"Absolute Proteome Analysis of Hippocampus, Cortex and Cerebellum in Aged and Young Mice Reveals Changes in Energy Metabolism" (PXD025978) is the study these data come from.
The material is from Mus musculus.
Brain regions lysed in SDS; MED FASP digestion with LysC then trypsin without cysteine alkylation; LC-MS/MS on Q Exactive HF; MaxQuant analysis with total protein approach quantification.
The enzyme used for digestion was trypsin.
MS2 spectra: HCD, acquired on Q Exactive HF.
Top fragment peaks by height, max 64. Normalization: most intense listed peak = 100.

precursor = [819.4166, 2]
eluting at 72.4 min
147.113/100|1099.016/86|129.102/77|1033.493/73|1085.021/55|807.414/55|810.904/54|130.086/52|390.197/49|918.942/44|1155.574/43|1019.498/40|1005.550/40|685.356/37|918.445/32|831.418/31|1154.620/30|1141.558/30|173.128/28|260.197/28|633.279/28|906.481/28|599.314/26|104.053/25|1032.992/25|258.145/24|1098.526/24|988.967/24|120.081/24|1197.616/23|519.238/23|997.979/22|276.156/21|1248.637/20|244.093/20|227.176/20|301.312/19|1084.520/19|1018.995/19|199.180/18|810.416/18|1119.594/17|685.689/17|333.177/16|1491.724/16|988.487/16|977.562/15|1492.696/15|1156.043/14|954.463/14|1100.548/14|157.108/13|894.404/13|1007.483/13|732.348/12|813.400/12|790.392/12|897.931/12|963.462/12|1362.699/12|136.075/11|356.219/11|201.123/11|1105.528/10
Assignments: y1 +K 147.11; y2 +E 276.16; y3 +G 333.18; y4 +G 390.20; y5 +E 519.24; y6 +N 633.28; y7 +V 732.35; y8 +V 831.42; b6 807.41; b7 +V 906.48; b8 +V 1005.55; b9 +N 1119.59; b10 +E 1248.64; b13 +GGE 1491.72; y1-18 129.10; y1-17 130.09; y2-18 258.15; y8-18 813.40; b6-17 790.39; a8 977.56; parent-18(2+) 810.42; parent-17(2+) 810.90; internal-EGG 244.09; imm. F 120.08
Plausible peptides:
1) RQFIFDVVNEGGEK (confidence 99%)
Modifications: none
Molecular formula: C73H112N20O23
Theoretical neutral mass: 1636.8209 Da
Precursor error: -1.4 ppm
Share of listed intensity explained: 43%
Bonds covered: 8 of 13
Taxon: Mus musculus
Precursor neutral mass: 1636.819 Da